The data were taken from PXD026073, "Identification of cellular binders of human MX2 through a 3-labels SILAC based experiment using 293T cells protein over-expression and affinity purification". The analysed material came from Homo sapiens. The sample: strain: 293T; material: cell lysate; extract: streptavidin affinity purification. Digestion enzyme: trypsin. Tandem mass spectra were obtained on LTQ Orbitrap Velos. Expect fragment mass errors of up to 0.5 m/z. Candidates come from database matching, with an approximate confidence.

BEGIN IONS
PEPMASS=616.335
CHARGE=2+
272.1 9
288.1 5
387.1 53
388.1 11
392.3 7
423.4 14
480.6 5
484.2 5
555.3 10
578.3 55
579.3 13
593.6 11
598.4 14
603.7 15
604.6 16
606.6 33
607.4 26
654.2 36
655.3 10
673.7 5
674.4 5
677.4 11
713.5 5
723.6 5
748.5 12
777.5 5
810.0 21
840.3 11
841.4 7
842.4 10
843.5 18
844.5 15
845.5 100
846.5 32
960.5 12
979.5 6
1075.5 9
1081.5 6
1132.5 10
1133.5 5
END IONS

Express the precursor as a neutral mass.
1230.655 Da, obtained as 2 × (m/z − 1.00728).

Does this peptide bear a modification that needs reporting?
Yes. To report: a SILAC label on K11.

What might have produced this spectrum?
VGDDPAVWQLK(+4) (confidence 0.99)

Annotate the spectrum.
[(845.5, "y7"), (578.3, "y4"), (387.1, "b4"), (654.2, "b7"), (846.5, "y7 13C"), (423.4, "y7 2+"), (579.3, "y4 13C"), (960.5, "y8"), (748.5, "y6"), (677.4, "y5"), (388.1, "b4 13C"), (840.3, "b8"), (655.3, "b7 13C"), (1132.5, "y10"), (555.3, "b6"), (272.1, "b3"), (1075.5, "y9"), (392.3, "y3"), (841.4, "b8 13C"), (1081.5, "b10"), (484.2, "b5"), (1133.5, "y10 13C")]

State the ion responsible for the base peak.
The identity of the m/z 845.5 peak is y7: the last 7 residues (PAVWQLK), charge 1+.

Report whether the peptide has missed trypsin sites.
None.

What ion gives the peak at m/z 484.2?
m/z 484.2 corresponds to b5, i.e. the first 5 residues (VGDDP), charge 1+.

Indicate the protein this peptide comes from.
Talin-1 (TLN1, Q9Y490), residues 2105 to 2115.